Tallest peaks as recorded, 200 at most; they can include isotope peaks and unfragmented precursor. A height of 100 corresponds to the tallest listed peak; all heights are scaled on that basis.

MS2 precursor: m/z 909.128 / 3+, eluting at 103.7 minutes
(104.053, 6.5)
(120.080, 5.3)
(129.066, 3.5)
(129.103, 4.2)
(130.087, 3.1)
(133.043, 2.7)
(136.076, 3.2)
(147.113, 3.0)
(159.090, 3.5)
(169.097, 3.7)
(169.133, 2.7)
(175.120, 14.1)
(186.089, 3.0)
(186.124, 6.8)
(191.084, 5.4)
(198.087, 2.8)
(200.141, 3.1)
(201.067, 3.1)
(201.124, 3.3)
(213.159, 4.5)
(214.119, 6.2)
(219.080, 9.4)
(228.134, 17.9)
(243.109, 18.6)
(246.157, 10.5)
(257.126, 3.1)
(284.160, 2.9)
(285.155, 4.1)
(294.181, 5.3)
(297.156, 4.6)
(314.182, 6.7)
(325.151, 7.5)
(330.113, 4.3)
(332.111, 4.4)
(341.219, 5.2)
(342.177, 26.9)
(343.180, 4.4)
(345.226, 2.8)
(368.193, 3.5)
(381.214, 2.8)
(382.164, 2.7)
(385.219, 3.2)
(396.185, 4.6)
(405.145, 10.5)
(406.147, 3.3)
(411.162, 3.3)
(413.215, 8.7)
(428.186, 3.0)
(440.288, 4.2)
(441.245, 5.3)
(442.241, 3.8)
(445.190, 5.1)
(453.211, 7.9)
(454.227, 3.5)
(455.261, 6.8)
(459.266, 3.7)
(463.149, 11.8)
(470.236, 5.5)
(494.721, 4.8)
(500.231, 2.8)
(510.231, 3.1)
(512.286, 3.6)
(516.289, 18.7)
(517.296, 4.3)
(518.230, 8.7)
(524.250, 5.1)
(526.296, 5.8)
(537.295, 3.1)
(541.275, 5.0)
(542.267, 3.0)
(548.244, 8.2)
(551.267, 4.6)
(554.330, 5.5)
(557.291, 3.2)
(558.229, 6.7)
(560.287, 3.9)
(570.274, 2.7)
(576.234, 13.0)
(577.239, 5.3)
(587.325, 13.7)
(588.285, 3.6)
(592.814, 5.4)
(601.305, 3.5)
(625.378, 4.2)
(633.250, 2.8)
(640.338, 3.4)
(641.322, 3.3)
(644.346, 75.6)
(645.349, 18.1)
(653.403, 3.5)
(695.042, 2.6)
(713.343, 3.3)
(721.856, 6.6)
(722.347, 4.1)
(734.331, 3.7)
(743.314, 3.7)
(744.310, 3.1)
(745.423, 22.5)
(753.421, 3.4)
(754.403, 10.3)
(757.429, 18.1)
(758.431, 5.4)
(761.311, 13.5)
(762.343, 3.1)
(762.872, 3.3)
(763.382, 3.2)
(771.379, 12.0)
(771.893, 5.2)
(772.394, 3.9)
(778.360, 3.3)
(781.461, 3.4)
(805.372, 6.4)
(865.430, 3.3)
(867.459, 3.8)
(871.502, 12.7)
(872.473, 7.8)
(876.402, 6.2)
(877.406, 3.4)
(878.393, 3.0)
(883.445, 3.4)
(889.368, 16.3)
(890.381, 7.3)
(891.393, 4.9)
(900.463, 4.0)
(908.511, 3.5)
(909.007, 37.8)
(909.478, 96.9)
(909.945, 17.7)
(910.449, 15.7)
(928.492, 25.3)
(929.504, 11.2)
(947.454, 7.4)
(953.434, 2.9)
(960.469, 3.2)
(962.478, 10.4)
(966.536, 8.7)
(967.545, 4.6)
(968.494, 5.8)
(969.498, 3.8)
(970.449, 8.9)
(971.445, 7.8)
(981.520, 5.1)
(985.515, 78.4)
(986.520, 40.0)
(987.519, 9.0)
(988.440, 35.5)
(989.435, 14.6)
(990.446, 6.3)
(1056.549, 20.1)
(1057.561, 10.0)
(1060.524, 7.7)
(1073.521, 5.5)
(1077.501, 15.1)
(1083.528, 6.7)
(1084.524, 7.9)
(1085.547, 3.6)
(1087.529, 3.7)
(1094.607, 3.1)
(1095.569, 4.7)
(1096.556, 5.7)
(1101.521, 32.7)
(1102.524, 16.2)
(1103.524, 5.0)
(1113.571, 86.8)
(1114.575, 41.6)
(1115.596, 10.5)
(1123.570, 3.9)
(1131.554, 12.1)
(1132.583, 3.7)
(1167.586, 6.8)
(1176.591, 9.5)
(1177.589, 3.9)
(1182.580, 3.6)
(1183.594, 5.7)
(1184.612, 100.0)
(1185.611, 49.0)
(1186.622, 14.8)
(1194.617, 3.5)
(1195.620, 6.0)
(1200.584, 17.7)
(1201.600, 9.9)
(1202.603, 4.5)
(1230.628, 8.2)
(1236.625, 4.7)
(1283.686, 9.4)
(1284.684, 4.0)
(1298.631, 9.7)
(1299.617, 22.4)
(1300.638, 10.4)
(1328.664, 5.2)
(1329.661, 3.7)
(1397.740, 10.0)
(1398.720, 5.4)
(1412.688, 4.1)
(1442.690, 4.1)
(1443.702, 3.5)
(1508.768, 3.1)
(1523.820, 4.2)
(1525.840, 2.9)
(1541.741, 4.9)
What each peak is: imm. M (104.053) | internal-AG (129.066) | y1 (175.120) | internal-GQ (186.089) | internal-NV-CO (186.124) | a2 (191.084) | b2-H2O (201.067) | internal-VI (213.159) | internal-NV (214.119) | b2 (219.080) | internal-QV (228.134) | internal-QN (243.109) | y2 (246.157) | internal-NVA (285.155) | b3-H2O (330.113) | internal-SED (332.111) | internal-QVI (341.219) | internal-VQN (342.177) | internal-VQN iso1 (343.180) | y3 (345.226) | internal-GQQV (413.215) | internal-QVIV (440.288) | internal-VQNV (441.245) | y4-NH3 (442.241) | internal-SEDL (445.190) | internal-IVQN (455.261) | y4 (459.266) | b4 (463.149) | y5 (516.289) | y5 iso1 (517.296) | y13^2 (557.291) | b5-H2O (558.229) | b5 (576.234) | b5 iso1 (577.239) | y6 (587.325) | y14^2 (592.814) | b6 (633.250) | y7 (644.346) | y7 iso1 (645.349) | b7-H2O (743.314) | y8 (757.429) | y8 iso1 (758.431) | b7 (761.311) | b8 (889.368) | y10 (928.492) | y11-NH3 (968.494) | y11-NH3 iso1 (969.498) | y11 (985.515) | y11 iso1 (986.520) | y11 iso2 (987.519) | b9 (988.440) | b9 iso1 (989.435) | b9 iso2 (990.446) | y12 (1056.549) | y12 iso1 (1057.561) | a10 (1073.521) | b10-H2O (1083.528) | b10-H2O iso1 (1084.524) | y13-NH3 (1096.556) | b10 (1101.521) | b10 iso1 (1102.524) | b10 iso2 (1103.524) | y13 (1113.571) | y13 iso1 (1114.575) | y14-NH3 (1167.586) | b11-H2O (1182.580) | y14 (1184.612) | y14 iso1 (1185.611) | y14 iso2 (1186.622) | b11 (1200.584) | y15 (1283.686) | y15 iso1 (1284.684) | b12 (1328.664) | b12 iso1 (1329.661) | y16 (1397.740) | b13 (1442.690) | b13 iso1 (1443.702) | y17-NH3 (1508.768) | b14 (1541.741)
Proposed sequence: MSEDLGQQVIVQNVAGAGGNLGAGNVAR
Confidence: confident
Lower-ranked matches: n/a
Mods: none; Formula: C112H189N37O40S; Cleavages seen: 24 of 27; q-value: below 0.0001; Observed mass: 2724.362 Da
Likely co-fragmented peptide: VTTWGESHGPALGC(cam)VVDGC(cam)PPGLSFK (3+), giving y1 (147.113) | b2 (201.124) | y2 (294.181) | y3 (381.214) | y7 (745.423) | y9 (962.478) | y10 (1077.501)

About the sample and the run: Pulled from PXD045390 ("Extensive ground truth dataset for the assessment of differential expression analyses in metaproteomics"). Protein cleavage by trypsin. Fragment spectra were generated by HCD and measured on Orbitrap Exploris 480.